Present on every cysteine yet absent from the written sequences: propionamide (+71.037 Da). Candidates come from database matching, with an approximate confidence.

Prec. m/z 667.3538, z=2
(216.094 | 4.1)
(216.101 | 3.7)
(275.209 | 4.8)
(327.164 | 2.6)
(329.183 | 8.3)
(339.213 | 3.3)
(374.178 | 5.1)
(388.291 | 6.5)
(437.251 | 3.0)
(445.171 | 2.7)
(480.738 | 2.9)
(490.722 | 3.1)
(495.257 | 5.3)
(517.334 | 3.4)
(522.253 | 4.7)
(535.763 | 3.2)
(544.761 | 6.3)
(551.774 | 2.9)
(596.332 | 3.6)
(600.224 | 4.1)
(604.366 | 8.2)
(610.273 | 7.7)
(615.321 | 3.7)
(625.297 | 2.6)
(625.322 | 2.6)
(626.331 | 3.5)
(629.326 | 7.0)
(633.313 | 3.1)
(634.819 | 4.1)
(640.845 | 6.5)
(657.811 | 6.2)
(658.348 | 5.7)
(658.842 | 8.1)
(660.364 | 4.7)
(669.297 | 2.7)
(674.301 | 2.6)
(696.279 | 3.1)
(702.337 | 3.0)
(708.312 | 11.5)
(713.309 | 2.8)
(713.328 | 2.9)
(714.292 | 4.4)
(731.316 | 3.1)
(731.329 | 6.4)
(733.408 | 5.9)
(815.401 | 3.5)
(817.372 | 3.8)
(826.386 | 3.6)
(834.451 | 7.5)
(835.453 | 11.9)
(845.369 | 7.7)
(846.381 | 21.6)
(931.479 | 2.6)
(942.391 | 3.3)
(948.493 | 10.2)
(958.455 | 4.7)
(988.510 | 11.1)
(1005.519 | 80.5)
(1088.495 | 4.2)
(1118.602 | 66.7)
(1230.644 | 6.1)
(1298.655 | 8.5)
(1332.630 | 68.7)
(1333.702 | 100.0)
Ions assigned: 1333.702 = precursor; 1005.519 = y9; 1118.602 = y10; 988.510 = y9-17; 948.493 = y8; 329.183 = b3; 604.366 = y5; 658.842 = precursor-17^2; 834.451 = y7; 388.291 = y3; 733.408 = y6; 658.348 = precursor-18^2; 275.209 = y2; 817.372 = b8; 216.101 = b2; 615.321 = y11-17^2; 517.334 = y4; 713.309 = b7-17; 931.479 = y8-17
Candidate: SQIGNTESELKK 99%
Modified residues: none
Molecular formula: C55H96N16O22
Cleavages seen: 9 of 11
Species: Homo sapiens
Order not fixed by the main ion series: S1-Q2

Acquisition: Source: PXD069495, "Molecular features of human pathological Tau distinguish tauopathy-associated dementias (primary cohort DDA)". Taxonomy: Homo sapiens. Sample details: material: cerebral cortex; clinical group: Alzheimer disease; extract: sarkosyl-insoluble fraction. The enzyme used for digestion was trypsin. Acquisition instrument: timsTOF Pro.